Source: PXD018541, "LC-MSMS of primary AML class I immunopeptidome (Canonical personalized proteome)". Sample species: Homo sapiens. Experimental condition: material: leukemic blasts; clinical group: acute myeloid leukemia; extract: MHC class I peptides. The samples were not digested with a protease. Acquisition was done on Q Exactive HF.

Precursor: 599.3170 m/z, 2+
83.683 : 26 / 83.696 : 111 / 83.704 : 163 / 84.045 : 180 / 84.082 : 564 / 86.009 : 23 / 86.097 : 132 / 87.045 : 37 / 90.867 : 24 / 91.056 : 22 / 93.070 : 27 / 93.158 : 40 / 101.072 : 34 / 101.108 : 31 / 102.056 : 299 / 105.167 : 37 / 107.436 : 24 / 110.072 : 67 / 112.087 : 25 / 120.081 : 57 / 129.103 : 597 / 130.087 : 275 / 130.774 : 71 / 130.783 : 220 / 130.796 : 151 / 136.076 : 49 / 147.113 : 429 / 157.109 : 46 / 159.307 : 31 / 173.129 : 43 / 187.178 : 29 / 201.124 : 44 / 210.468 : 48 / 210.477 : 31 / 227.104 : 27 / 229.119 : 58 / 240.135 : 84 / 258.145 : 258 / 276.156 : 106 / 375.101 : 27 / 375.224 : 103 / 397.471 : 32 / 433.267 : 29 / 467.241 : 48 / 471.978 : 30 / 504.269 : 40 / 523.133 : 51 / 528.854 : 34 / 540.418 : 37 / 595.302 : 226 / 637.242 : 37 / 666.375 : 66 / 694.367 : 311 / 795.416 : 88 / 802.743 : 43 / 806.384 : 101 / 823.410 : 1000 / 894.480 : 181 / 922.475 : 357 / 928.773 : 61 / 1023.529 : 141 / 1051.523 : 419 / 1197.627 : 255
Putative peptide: RYFQVEVEK
Estimated probability: 99%
Lower-ranked matches: none in contention
Elemental formula: C55H84N14O16 | Monoisotopic mass: 1196.6190 Da | Intensity explained: 77% | Backbone bonds with an ion: 6 of 8 | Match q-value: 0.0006 | Residues the ladder does not order: R1-F3
Annotation:
m/z 823.410: b6
m/z 129.103: y1-H2O
m/z 84.082: immonium K-NH3
m/z 147.113: y1
m/z 1051.523: b8
m/z 922.475: b7
m/z 694.367: b5
m/z 102.056: immonium E
m/z 130.087: y1-NH3
m/z 258.145: y2-H2O
m/z 1197.627: precursor
m/z 595.302: b4
m/z 894.480: a7
m/z 84.045: immonium E-H2O
m/z 1023.529: a8
m/z 276.156: y2
m/z 375.224: y3
m/z 806.384: b6-NH3
m/z 795.416: a6
m/z 666.375: a5
m/z 229.119: int. VE
m/z 120.081: immonium F
m/z 136.076: immonium Y
m/z 467.241: b3
m/z 201.124: int. VE-CO
m/z 504.269: y4
m/z 101.072: immonium Q
m/z 101.108: immonium K
m/z 112.087: immonium R-NH3